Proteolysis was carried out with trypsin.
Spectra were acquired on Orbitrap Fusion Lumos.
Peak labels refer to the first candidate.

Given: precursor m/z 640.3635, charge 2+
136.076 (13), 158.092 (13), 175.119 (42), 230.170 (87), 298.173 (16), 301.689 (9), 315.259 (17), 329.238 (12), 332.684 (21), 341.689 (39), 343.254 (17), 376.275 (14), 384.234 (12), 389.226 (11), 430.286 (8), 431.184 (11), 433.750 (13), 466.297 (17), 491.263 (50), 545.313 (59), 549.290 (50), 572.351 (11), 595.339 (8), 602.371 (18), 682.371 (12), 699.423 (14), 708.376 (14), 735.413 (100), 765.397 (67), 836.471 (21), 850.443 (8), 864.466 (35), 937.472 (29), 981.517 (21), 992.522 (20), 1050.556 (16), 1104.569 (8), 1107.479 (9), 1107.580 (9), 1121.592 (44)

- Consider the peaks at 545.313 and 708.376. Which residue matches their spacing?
  The gap is 163.063, which matches tyrosine (Y), residue mass 163.063.

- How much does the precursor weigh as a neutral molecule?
  From (m/z − 1.00728) × 2 we get 1278.712 Da.

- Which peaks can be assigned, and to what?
  imm. Y at 136.076, y1-17 at 158.092, y1 at 175.119, whole tag at 230.170, a1 at 315.259, b1 at 343.254, b2 at 430.286, b3 at 545.313, y5 at 572.351, b4 at 708.376, y6 at 735.413, b5 at 765.397, a6 at 836.471, y7 at 850.443, b6 at 864.466, y8 at 937.472, b7 at 992.522

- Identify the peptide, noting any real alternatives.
  [TMT6plex]-LSDYGVQLR
P(correct): 99%